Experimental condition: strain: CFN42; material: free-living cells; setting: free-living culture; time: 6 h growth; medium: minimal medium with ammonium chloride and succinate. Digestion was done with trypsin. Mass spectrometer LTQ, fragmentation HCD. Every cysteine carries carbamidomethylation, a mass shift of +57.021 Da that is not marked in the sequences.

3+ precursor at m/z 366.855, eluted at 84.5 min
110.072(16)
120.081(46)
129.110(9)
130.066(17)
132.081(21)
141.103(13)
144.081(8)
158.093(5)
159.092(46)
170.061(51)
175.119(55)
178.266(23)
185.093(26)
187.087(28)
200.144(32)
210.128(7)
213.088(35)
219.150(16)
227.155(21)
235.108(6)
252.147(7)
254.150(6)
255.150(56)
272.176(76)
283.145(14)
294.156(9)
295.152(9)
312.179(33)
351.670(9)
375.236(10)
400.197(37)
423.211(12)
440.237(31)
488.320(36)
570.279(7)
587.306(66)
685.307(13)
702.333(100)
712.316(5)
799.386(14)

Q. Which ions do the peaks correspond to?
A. {"y1": 175.119, "y2": 312.179, "y3": 440.237, "y4": 587.306, "y4++": 294.156, "y5": 702.333, "y5++": 351.670, "y6": 799.386, "y6++": 400.197, "y1-NH3": 158.093, "y2-NH3": 295.152, "y3-NH3": 423.211, "y4-NH3": 570.279, "y5-NH3": 685.307, "a2": 272.176, "int(PD-CO)": 185.093, "int(PD)": 213.088, "immonium H": 110.072, "immonium F": 120.081, "immonium W": 159.092}

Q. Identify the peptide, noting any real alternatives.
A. WIPDFQHR
Confidence in the match: 99%

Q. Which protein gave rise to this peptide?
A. Probable alpha-glycosyltransferase protein (RHE_CH00756, Q2KC66), residues 111 to 118.

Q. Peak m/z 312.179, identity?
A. Assignment for m/z 312.179: y2, i.e. the last 2 residues (HR), charge 1+.